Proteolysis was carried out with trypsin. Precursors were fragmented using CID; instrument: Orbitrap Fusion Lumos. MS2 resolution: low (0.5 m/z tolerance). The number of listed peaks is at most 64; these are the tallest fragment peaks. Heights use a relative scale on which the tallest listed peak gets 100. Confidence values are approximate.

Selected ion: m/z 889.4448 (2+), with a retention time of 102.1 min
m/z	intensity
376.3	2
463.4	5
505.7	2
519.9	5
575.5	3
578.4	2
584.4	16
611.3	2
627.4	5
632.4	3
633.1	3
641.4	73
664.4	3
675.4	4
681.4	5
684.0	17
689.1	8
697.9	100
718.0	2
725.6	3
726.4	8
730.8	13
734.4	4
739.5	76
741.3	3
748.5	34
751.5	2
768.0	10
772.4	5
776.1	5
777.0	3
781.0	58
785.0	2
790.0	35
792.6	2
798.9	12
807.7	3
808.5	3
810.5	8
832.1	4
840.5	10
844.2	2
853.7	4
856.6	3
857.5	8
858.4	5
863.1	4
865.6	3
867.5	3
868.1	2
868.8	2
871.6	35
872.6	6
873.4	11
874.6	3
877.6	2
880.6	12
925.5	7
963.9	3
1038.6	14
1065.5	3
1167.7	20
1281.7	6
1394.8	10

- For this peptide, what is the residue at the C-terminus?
  Tyrosine, Y.

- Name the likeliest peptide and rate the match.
  [TMT6plex]-INSHEDLENLTTY
Certainty: 0.99

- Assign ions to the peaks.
  584.4: b8^2, 611.3: y5, 641.4: b9^2, 664.4: b4-17, 681.4: b4, 689.1: b10-18^2, 697.9: b10^2, 739.5: b11-18^2, 748.5: b11^2, 792.6: b5-18, 798.9: b12^2, 810.5: b5, 880.6: precursor-18^2, 925.5: b6, 1038.6: b7, 1167.7: b8, 1281.7: b9, 1394.8: b10